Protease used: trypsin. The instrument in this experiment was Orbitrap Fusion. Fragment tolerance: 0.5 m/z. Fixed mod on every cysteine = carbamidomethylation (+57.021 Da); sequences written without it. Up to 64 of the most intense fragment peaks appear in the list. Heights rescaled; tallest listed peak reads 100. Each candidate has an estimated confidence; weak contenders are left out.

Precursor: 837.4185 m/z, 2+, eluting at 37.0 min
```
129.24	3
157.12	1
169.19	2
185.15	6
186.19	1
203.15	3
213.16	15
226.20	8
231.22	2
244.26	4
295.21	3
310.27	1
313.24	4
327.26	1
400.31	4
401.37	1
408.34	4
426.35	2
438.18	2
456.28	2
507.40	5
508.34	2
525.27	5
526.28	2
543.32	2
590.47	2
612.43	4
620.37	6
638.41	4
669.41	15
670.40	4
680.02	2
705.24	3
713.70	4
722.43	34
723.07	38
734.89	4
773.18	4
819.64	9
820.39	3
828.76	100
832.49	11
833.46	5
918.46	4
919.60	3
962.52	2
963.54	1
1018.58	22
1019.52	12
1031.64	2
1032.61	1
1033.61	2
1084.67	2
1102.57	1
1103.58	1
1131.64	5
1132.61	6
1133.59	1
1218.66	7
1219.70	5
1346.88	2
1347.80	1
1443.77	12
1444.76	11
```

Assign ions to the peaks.
y2: 244.26
y3: 400.31
y5: 612.43
y6: 669.41
y7: 832.49
y8: 1018.58
y9: 1131.64
y10: 1218.66
y12: 1443.77
y12++: 722.43
y13++: 773.18
b2: 231.22
b4: 456.28
b5: 543.32
y1-H2O: 129.24
y2-H2O: 226.20
b2-H2O: 213.16
b4-H2O: 438.18
b5-H2O: 525.27
b6-H2O: 638.41
a2: 203.15
precursor-H2O++: 828.76
y3 iso1: 401.37
y6 iso1: 670.40
y7 iso1: 833.46
y8 iso1: 1019.52
y10 iso1: 1219.70
y12 iso1: 1444.76

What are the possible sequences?
(ac)-STPQSIWYGPDRPK - 0.85

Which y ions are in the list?
y2, y3, y5, y6, y7, y8, y9, y10, y12 and y13.